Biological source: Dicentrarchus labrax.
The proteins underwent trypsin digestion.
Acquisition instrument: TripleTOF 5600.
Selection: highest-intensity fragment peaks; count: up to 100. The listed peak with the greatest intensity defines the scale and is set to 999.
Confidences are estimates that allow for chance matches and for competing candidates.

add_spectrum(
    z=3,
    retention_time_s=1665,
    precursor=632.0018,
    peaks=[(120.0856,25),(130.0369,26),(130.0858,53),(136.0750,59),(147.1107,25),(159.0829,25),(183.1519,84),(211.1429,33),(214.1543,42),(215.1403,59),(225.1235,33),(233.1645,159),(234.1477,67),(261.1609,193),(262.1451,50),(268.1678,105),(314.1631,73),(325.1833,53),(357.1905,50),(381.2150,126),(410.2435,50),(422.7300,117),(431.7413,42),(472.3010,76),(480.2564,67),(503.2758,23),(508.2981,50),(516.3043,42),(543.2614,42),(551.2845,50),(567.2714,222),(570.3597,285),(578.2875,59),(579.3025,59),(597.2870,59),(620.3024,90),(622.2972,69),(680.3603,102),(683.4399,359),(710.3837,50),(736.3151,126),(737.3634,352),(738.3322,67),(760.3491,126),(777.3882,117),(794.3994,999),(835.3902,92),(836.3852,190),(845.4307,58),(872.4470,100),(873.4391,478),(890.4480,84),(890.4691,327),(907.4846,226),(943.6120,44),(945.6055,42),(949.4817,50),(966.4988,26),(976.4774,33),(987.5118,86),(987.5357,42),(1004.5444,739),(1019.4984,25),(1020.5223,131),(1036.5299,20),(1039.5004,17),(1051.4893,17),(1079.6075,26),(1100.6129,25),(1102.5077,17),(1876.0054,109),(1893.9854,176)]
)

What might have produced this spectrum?
QLDKEYLPIGGLGEFSK - secure, 99%

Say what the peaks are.
147.11 -> y1 +K, 234.15 -> y2 +S, 381.22 -> y3 +F, 567.27 -> y5 +GE, 680.36 -> y6 +L, 794.40 -> y8 +GG, 907.48 -> y9 +I, 1004.54 -> y10 +P, 777.39 -> b6, 890.47 -> b7 +L, 987.51 -> b8 +P, 1100.61 -> b9 +I, 579.30 -> b10²⁺ +G, 130.09 -> y1-NH3, 225.12 -> b2-NH3, 597.29 -> b5-NH3, 760.35 -> b6-NH3, 872.45 -> b7-H2O, 873.44 -> b7-NH3, 214.15 -> a2, 1893.99 -> prec, 211.14 -> internal-LP, 136.08 -> immonium Y

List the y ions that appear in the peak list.
y1, y2, y3, y5, y6, y8, y9 and y10.